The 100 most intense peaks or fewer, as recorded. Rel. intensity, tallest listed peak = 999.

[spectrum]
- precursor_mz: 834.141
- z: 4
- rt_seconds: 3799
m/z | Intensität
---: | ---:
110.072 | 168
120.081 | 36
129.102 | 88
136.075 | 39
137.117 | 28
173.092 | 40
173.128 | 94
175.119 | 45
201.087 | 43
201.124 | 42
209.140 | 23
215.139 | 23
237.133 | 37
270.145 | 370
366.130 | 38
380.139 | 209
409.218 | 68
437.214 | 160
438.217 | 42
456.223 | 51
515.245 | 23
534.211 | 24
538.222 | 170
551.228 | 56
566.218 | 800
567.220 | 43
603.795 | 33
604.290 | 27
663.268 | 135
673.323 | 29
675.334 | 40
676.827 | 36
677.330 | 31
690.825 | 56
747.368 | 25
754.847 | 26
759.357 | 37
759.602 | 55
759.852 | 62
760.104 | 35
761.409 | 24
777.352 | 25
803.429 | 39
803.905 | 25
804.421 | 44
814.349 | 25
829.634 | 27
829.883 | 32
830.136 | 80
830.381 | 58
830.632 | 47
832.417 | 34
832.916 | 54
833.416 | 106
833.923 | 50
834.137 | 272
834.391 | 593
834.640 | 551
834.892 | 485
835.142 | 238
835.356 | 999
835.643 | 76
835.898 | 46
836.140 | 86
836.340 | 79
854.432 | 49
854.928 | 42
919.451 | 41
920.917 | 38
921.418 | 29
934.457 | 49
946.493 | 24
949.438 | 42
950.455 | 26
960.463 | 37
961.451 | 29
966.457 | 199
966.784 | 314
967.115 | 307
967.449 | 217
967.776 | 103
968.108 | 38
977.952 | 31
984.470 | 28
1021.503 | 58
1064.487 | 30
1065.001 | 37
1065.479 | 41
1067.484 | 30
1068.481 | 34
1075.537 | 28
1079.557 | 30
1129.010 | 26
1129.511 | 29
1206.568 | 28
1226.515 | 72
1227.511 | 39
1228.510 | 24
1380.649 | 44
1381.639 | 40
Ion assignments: 110.07 imm(H), 173.09 a2, 175.12 y1, 201.09 b2, 409.22 a4, 437.21 b4, 438.22 b4 13C, 603.80 b12++, 675.33 y5, 690.83 y12++, 747.37 y13++, 759.36 b8-H2O, 777.35 b8, 803.43 y6, 803.91 y14++, 829.63 parent-H2O++++, 829.88 parent-NH3++++, 830.14 parent-NH3++++ 13C, 830.38 parent-NH3++++ 13C2, 830.63 parent-NH3++++ 13C3, 834.14 parent++++, 834.39 parent++++ 13C, 834.64 parent++++ 13C2, 834.89 parent++++ 13C3, 854.43 y15++, 854.93 y15++ 13C, 920.92 b17++, 921.42 b17++ 13C, 934.46 y7, 949.44 b10, 966.46 y26+++, 966.78 y26+++ 13C, 967.12 y26+++ 13C2, 967.45 y26+++ 13C3, 984.47 y17++, 1021.50 y8, 1064.49 b20++, 1129.01 y19++, 1129.51 y19++ 13C, 1206.57 b12, 1380.65 y12
Possible sequences:
1. AEVHPAGDTAKEC[Carbamidomethyl]METLLSSNASMKEELER, confident, 99%
Modified residues: carbamidomethylation on C13 | Elemental formula: C136H225N39O52S3 | Calculated mass: 3332.5323 Da | Protein match: Golgin subfamily B member 1 (GOLGB1, Q14789) | Taxon: Homo sapiens | Observed mass: 3332.535 Da | Order taken from the database: A1-E2, V3-H4, P5-D8, T9-A10, M14-E15, N21-A22, E26-E29

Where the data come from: Taxonomy: Homo sapiens. Sample conditions: extract: whole proteome; method: triplex SILAC (light/medium/heavy), basic reversed-phase fractionation, Q Exactive; silac mix: light lenalidomide 1 uM, medium lenalidomide 10 uM, heavy DMSO; fraction: 04. The sample was digested using trypsin. Fragmented by HCD.